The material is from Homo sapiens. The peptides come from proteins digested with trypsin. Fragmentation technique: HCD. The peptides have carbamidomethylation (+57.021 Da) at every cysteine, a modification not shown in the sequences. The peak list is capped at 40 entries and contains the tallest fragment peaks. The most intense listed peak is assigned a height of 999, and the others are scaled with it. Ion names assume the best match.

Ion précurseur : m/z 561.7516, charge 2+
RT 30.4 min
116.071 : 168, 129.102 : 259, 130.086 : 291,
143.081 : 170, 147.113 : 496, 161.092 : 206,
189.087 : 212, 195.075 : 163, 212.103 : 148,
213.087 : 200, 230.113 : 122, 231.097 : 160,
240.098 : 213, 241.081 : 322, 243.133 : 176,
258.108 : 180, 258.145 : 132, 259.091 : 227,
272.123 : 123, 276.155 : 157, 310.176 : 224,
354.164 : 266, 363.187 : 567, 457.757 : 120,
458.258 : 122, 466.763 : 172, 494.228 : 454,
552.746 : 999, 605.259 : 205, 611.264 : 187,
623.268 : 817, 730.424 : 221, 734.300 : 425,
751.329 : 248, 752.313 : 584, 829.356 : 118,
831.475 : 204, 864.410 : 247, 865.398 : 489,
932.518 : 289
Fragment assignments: y1 +K at 147.113; y2 +E at 276.155; y3 +S at 363.187; y4 +M at 494.228; y5 +E at 623.268; y6 +Q[Deamidated] at 752.313; y7 +L at 865.398; b2 +QE at 258.108; y1-H2O at 129.102; y1-NH3 at 130.086; y2-H2O at 258.145; y5-H2O at 605.259; y6-H2O at 734.300; b2-H2O at 240.098; b2-NH3 at 241.081; b3-NH3 at 354.164; b5-H2O at 611.264; a2 at 230.113; prec-H2O++ at 552.746; int(Q[Deamidated]E-CO) at 231.097; int(EL) at 243.133; int(Q[Deamidated]E) at 259.091
Leading candidate: QELQ[Deamidated]EMSEK
Estimated confidence: highly likely, 85%
Not ruled out: Q[Deamidated]ELQEMSEK [less likely, 10%]
Modifications: deamidation on Q4 | Protein: Chondroitin sulfate N-acetylgalactosaminyltransferase 2 (CSGALNACT2, Q8N6G5) | Position in protein: 84-92 | Measured neutral mass: 1121.489 Da | Order not shown by the fragments: Q1-E2